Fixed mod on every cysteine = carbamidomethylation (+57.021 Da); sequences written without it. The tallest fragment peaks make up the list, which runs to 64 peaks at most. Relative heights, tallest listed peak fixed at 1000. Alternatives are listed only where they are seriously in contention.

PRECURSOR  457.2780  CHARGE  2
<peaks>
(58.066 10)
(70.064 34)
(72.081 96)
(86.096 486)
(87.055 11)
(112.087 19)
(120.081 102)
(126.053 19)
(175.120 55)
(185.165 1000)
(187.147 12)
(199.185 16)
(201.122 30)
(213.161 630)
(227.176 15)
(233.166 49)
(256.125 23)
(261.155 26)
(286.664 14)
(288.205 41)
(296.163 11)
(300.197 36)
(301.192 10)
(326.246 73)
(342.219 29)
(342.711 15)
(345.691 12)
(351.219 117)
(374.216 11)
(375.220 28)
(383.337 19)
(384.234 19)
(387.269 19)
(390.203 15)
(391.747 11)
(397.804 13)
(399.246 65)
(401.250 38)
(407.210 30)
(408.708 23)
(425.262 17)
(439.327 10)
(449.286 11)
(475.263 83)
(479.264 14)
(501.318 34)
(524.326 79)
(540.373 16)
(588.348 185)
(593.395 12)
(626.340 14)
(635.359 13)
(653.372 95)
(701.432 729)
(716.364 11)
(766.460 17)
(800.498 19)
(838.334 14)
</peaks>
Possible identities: no reliable match
Measured neutral mass: 912.541 Da

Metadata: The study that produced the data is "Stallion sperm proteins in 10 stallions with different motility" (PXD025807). The sample under study is from Equus caballus. Sample details: material: spermatozoa; method: reversed-phase UHPLC, positive ESI, Q-TOF, auto MS/MS, label-free. Digest: trypsin. Ion dissociation was performed by CID.